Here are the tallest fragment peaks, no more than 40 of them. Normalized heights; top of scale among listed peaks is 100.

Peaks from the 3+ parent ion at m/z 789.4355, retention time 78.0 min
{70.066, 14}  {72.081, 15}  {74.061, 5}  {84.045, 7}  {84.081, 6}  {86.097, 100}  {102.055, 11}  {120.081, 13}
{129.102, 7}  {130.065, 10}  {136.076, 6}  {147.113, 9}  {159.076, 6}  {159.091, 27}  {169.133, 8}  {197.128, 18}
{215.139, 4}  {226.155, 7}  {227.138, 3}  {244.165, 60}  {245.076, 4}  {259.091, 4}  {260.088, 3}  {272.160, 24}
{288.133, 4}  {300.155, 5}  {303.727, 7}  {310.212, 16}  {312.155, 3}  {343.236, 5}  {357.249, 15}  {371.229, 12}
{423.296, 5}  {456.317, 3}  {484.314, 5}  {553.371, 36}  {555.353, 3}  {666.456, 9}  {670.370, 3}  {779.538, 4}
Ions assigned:
y(1) 147.113
y(1)++ 74.061
y(2) 244.165
y(3) 357.249
y(4) 456.317
y(5) 553.371
y(6) 666.456
y(7) 779.538
b(2) 159.076
b(3) 272.160
b(4) 371.229
b(5) 484.314
b(6) 555.353
b(7) 670.370
y(1)-H2O 129.102
y(2)-H2O 226.155
y(2)-NH3 227.138
a(4) 343.236
internal PV-CO 169.133
internal PV 197.128
internal LT 215.139
internal DE 245.076
internal EE 259.091
internal SGD 260.088
internal TW 288.133
internal LAD 300.155
internal LPV 310.212
internal LLPV 423.296
imm. P 70.066
imm. V 72.081
imm. E-H2O 84.045
imm. K-NH3 84.081
imm. L/I 86.097
imm. E 102.055
imm. W 159.091
Hits:
  TGLVLADLTWSGDEELLPVLPK: 0.99
Precursor mass error: +2.8 ppm | Share of listed intensity explained: 92% | Backbone bonds with an ion: 13 of 21 | Protein: Lysophospholipase L1 or related esterase. Includes spore coat protein LipC/YcsK (TesA) (R53137_KAKDMLNK_00198, A0ABN9YMK5) | Species: Fructobacillus tropaeoli | Stretches of unproven order: T1-G2, L8-E15

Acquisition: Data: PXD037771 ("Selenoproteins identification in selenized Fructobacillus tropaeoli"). Sample: Fructobacillus tropaeoli. Conditions of this sample: strain: CRL 2034; material: cell-free extract; medium: MRSf; time: 24 h growth; extract: size-exclusion chromatography selenium peak fraction, trypsin digest. Digestion enzyme: trypsin. The peptide ions were fragmented by HCD; the mass spectrometer was Q Exactive HF.